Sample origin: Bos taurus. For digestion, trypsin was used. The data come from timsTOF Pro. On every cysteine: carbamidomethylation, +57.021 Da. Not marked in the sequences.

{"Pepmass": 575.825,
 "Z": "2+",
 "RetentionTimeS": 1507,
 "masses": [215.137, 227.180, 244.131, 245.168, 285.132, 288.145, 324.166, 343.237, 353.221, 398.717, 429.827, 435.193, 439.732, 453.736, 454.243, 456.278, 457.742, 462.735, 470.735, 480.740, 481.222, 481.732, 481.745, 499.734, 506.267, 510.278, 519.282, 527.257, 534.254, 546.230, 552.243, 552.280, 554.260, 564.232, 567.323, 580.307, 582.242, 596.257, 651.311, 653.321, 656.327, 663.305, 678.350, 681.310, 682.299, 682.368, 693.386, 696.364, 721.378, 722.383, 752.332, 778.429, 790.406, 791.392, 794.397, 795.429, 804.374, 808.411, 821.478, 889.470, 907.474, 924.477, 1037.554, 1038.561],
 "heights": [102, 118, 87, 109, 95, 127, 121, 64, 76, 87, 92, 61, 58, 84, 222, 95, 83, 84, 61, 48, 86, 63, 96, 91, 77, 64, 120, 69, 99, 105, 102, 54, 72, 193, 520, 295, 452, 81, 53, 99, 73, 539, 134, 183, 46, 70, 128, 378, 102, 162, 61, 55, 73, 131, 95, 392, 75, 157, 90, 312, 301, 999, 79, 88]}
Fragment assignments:
227.180	b(2)+
324.166	int HSV
343.237	y(3)+
453.736	y(8)-H2O++
454.243	b(8)++
462.735	y(8)++
510.278	y(9)-H2O++
519.282	y(9)++
567.323	y(5)+
678.350	y(6)-H2O+
693.386	a(6)+
696.364	y(6)+
721.378	b(6)+
790.406	b(7)-H2O+
795.429	y(7)+
808.411	b(7)+
889.470	b(8)-H2O+
907.474	b(8)+
924.477	y(8)+
1037.554	y(9)+
1038.561	y(9)+ isotope
Candidates, best first:
  LIEVEHSVPK [99%]
Mods: none | Formula: C52H87N13O16 | Matched intensity: 48% | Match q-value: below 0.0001 | From protein: Insulin like growth factor 2 mRNA binding protein 3 (IGF2BP3, A0AAA9S0Y0) | Species: Bos taurus